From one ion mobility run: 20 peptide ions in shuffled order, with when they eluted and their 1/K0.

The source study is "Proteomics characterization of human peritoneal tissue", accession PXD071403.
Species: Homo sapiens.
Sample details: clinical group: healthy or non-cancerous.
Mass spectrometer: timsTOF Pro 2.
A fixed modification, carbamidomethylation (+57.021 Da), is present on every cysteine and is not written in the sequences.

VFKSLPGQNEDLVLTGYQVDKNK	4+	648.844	45.7	0.947
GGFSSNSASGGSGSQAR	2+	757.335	6.2	0.974
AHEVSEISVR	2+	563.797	10.2	0.900
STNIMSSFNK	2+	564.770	34.4	0.870
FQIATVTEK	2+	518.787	30.5	0.855
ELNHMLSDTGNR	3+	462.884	17.1	0.757
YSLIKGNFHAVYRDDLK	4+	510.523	35.6	0.830
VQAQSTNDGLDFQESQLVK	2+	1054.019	47.5	1.181
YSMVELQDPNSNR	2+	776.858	35.8	1.013
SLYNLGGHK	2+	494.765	16.2	0.837
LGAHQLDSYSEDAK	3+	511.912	18.9	0.816
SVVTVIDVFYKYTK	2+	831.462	72.6	1.139
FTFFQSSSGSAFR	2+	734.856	60.0	1.008
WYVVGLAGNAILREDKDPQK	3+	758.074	57.5	1.003
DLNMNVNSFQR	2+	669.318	43.6	0.953
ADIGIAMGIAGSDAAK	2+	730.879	49.3	1.020
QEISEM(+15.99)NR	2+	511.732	5.1	0.834
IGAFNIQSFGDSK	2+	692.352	55.9	0.974
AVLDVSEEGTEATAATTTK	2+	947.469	34.6	1.133
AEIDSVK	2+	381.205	7.0	0.752